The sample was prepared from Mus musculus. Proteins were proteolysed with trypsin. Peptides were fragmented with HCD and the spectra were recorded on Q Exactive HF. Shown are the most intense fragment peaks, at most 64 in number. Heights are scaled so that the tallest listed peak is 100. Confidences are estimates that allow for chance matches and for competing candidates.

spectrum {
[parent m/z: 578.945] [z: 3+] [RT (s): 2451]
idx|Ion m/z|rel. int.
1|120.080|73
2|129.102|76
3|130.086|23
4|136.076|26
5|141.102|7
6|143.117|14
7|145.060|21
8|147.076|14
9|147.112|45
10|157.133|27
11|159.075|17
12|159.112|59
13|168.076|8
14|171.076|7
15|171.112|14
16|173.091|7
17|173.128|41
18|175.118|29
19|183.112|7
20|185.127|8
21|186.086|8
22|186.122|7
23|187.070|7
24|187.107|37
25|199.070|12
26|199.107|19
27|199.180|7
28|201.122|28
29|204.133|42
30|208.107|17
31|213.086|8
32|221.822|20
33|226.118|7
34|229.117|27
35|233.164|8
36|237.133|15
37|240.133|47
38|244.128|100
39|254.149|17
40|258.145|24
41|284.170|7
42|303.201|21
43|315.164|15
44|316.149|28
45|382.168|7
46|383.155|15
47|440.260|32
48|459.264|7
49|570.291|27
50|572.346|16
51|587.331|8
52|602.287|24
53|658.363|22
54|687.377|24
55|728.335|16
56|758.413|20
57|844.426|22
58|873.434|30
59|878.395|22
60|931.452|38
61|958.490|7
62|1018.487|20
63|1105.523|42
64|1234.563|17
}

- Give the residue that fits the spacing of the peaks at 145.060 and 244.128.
  Gap 99.068: valine (V), residue mass 99.068.

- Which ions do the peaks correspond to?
  244.128 [b3], 129.102 [y1-H2O], 120.080 [immonium F], 240.133 [int VAS-H2O], 147.112 [y1], 1105.523 [y11], 204.133 [y2], 931.452 [y9], 187.107 [y2-NH3], 440.260 [y4], 316.149 [int SVE], 258.145 [int VAS], 130.086 [y1-NH3], 844.426 [y8], 658.363 [y6], 303.201 [y3], 145.060 [b2], 1018.487 [y10], 1234.563 [y12], 315.164 [b4], 587.331 [y5], 186.122 [y2-H2O], 226.118 [b3-H2O]

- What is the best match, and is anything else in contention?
  SGVASVESSSGEAFHVGK
P(correct): 99%
Not ruled out: nothing close

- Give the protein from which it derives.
  Alpha-2-HS-glycoprotein (AHSG, P12763, Bos taurus), residues 316 to 333.

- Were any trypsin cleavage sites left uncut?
  Missed sites: 0.